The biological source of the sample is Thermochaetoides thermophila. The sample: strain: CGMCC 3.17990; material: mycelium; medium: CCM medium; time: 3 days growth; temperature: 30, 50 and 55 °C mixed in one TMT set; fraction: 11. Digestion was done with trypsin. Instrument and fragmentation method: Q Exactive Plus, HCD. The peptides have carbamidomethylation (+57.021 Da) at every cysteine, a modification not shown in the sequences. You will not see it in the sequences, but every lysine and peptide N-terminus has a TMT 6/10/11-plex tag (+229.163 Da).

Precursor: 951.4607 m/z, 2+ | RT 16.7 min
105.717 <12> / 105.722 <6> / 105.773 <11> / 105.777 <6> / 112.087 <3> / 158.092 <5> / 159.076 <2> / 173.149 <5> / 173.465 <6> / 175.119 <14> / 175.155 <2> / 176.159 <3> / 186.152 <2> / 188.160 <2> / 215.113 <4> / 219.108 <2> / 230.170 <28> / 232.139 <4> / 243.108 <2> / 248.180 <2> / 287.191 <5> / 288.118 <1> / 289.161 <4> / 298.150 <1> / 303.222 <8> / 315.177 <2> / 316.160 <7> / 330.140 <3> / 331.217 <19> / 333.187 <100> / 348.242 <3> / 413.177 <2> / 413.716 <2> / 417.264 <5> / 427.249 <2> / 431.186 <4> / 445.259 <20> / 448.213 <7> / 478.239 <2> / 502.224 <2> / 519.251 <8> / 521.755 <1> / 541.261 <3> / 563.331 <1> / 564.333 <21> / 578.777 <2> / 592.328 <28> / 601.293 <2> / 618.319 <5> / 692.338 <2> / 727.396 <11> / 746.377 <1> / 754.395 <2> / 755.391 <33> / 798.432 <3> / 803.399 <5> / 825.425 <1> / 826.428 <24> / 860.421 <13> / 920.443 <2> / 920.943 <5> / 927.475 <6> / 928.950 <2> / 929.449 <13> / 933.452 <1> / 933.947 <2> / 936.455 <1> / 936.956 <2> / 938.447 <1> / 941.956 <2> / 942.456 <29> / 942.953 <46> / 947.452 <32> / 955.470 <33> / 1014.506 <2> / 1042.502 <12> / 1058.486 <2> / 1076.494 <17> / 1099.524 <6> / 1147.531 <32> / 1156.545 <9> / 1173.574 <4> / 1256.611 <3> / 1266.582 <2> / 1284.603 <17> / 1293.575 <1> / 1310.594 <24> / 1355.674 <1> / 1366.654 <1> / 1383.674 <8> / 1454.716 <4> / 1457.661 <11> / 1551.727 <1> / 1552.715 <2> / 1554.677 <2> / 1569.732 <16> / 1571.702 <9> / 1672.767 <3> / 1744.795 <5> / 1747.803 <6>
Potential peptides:
1. TNFYAESGGQVADTGR [very high, 99%]
PTMs: only the fixed ones
Explained intensity: 86%
Residues the ladder does not order: none
Fragment annotation: 112.087 imm(R-NH3); 158.092 y1-NH3; 159.076 int TG; 175.119 y1; 215.113 y2-NH3; 230.170 intact tag; 232.139 y2; 243.108 int GGQ; 288.118 int AES; 303.222 a1; 315.177 y3-H2O; 316.160 y3-NH3; 330.140 int SGGQ; 331.217 b1; 333.187 y3; 417.264 a2; 427.249 b2-H2O; 431.186 y4-NH3; 445.259 b2; 448.213 y4; 502.224 y5-NH3; 519.251 y5; 564.333 a3; 592.328 b3; 601.293 y6-NH3; 618.319 y6; 727.396 a4; 746.377 y7; 755.391 b4; 798.432 a5; 803.399 y8; 826.428 b5; 860.421 y9; 927.475 a6; 929.449 y10-H2O; 938.447 b6-NH3; 942.456 prec-H2O++; 942.953 prec-NH3++; 947.452 y10; 955.470 b6; 1014.506 a7; 1042.502 b7; 1058.486 y11-H2O; 1076.494 y11; 1099.524 b8; 1147.531 y12; 1156.545 b9; 1256.611 a10; 1266.582 b10-H2O; 1284.603 b10; 1293.575 y13-NH3; 1310.594 y13; 1355.674 a11; 1366.654 b11-NH3; 1383.674 b11; 1454.716 b12; 1457.661 y14; 1551.727 b13-H2O; 1552.715 b13-NH3; 1554.677 y15-NH3; 1569.732 b13; 1571.702 y15